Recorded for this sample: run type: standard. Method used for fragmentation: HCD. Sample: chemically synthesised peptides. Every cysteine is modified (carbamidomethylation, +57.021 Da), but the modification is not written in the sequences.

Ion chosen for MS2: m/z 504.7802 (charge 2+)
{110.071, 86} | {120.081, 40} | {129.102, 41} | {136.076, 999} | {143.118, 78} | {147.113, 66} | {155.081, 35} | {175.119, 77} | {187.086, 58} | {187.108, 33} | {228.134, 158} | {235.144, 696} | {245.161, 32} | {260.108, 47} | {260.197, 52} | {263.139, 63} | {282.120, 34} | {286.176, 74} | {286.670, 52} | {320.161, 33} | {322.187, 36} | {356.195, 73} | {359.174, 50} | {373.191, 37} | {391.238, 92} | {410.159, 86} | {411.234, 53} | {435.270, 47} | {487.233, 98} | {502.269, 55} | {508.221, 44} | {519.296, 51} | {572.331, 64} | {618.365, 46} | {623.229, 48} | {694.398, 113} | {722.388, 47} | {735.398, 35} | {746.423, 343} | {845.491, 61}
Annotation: y1-H2O 129.102; imm(Y) 136.076; y1 147.113; int(VQ) 228.134; a2 235.144; int(QM) 260.108; y2 260.197; b2 263.139; b3 320.161; int(GAVQ) 356.195; int(VQM) 359.174; b4-H2O 373.191; y3 391.238; y4-NH3 502.269; y4 519.296; y5 618.365; y7 746.423; y8 845.491
Ranked matches:
  YVGAVQMLK | very strong
Mods: none; Elemental formula: C46H77N11O12S; Precursor mass error: -1.5 ppm; Residues whose order the peaks leave open: none